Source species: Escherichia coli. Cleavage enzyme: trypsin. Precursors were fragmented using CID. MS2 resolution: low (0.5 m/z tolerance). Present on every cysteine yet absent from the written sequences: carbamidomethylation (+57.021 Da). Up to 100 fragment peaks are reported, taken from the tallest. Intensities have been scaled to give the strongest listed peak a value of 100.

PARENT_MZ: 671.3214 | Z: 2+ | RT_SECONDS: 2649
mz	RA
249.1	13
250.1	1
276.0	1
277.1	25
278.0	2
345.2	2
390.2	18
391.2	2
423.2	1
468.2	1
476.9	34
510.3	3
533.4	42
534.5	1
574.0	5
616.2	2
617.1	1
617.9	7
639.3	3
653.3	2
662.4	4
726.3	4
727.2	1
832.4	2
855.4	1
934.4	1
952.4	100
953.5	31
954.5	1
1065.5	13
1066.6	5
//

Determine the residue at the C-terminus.
Arginine [R].

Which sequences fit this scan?
1. LYLPESESM[Oxidation]TR [0.99]

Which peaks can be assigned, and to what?
952.4 → y8
533.4 → y9^2+
476.9 → y8^2+
953.5 → y8 isotope
277.1 → b2
390.2 → b3
1065.5 → y9
249.1 → a2
726.3 → y6
662.4 → precursor-H2O^2+
510.3 → y4
639.3 → y5
832.4 → b7
391.2 → b3 isotope
727.2 → y6 isotope
423.2 → y3

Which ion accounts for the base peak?
m/z 952.4 corresponds to y8, i.e. the last 8 residues (PESESMTR), charge 1+.

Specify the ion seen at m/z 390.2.
Peak m/z 390.2 -> b3: the first 3 residues (LYL), charge 1+.

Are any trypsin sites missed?
Missed sites: 0.

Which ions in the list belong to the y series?
y3, y4, y5, y6, y8 and y9.